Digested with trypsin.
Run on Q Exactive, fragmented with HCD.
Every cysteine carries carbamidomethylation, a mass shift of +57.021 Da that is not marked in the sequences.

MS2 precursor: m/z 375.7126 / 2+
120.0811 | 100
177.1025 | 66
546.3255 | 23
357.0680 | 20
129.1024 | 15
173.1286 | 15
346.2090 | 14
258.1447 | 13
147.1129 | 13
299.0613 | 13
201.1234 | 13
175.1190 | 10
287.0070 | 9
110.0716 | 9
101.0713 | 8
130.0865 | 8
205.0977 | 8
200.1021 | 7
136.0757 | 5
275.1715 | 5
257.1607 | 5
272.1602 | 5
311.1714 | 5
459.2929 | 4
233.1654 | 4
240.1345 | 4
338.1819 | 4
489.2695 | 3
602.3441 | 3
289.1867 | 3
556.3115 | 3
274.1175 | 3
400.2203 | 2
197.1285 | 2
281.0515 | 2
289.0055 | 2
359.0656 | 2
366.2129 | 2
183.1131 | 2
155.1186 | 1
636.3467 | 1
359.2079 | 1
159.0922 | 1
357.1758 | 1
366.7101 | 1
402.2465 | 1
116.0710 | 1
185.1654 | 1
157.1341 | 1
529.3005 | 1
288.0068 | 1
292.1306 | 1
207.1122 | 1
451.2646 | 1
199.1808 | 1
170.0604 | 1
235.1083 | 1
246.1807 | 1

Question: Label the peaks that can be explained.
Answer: 120.0811 (immonium F), 177.1025 (a2), 546.3255 (y5), 129.1024 (y1-H2O), 173.1286 (int(SL-CO)), 346.2090 (y3), 258.1447 (y2-NH3), 147.1129 (y1), 201.1234 (int(SL)), 101.0713 (immonium Q), 130.0865 (y1-NH3), 205.0977 (b2), 200.1021 (int(AQ)), 275.1715 (y2), 257.1607 (y2-H2O), 272.1602 (int(SLA)), 459.2929 (y4), 274.1175 (b3-H2O), 400.2203 (int(SLAQ)), 183.1131 (int(SL-H2O)), 366.7101 (parent-H2O++), 529.3005 (y5-NH3), 292.1306 (b3), 207.1122 (int(FS-CO)), 235.1083 (int(FS))

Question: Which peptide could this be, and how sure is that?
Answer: GFSLAQK (0.95)

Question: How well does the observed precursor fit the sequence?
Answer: The deviation from the calculated m/z of 375.7109 is +4.6 ppm.

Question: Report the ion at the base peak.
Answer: Ion: immonium F. m/z: 120.0811. Corresponds to the immonium ion of phenylalanine.

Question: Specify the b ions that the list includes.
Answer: b2 and b3.

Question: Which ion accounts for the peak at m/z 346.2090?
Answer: The ion y3 gives the peak at m/z 346.2090; it corresponds to the last 3 residues (AQK), charge 1+.